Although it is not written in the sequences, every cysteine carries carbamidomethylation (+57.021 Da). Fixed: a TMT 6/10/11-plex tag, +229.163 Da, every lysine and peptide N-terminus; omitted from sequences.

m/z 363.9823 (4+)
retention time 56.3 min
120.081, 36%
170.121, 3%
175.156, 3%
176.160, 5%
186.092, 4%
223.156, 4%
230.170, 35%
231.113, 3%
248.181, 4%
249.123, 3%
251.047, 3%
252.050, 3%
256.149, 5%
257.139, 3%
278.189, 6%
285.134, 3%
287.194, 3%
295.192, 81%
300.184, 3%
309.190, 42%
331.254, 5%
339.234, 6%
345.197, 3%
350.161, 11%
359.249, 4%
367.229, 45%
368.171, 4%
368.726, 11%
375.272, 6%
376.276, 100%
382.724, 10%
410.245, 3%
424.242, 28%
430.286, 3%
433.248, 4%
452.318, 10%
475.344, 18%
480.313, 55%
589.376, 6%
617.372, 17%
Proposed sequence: HLHFTLVK (near certain)
Monoisotopic mass: 1451.9018 Da; Mass error: -1.2 ppm; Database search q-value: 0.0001; Measured neutral mass: 1451.900 Da; Residues whose order the peaks leave open: none
Fragment ions: 120.08: immonium F | 230.17: intact tag | 231.11: FT-H2O internal | 249.12: FT internal | 257.14: HF-CO internal | 285.13: HF internal | 300.18: b3-H2O++ | 309.19: b3++ | 339.23: a1 | 359.25: y1-NH3 | 367.23: b1 | 376.28: y1 | 382.72: b4++ | 424.24: b5-H2O++ | 433.25: b5++ | 452.32: a2 | 475.34: y2 | 480.31: b2 | 589.38: a3 | 617.37: b3

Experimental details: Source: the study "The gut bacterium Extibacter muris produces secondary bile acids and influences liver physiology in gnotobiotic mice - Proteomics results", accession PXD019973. Biological source: Mus musculus. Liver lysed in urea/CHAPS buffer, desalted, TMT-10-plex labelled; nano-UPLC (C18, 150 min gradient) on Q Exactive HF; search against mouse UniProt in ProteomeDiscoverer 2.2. Experimental condition: material: liver. Proteins were cut into peptides with trypsin. The peptides were measured on Q Exactive HF.